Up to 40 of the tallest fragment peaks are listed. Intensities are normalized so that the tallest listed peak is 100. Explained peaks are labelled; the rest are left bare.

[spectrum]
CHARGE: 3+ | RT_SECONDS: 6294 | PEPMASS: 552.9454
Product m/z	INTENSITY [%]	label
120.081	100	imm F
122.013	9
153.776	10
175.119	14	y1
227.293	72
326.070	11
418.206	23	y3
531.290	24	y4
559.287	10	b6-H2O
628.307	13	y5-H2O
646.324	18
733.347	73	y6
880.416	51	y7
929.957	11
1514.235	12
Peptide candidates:
- LGTFASSIFSDLQDR [90%]
Modified residues: none
Formula: C73H113N19O25
Precursor error: -0.7 ppm
Intensity explained: 68%
Bond coverage: 5 of 14
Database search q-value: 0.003
Precursor neutral mass: 1655.814 Da

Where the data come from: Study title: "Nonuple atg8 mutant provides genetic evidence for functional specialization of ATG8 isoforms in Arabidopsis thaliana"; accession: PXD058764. In terms of species, the sample is from Arabidopsis thaliana. Experimental condition: strain: Col-0; material: seedlings, 7-day-old; extract: streptavidin pull-down of biotinylated proteins, on-bead trypsin digest. Proteins were cut into peptides with trypsin. Instrument = Orbitrap Exploris 480; fragmentation = HCD.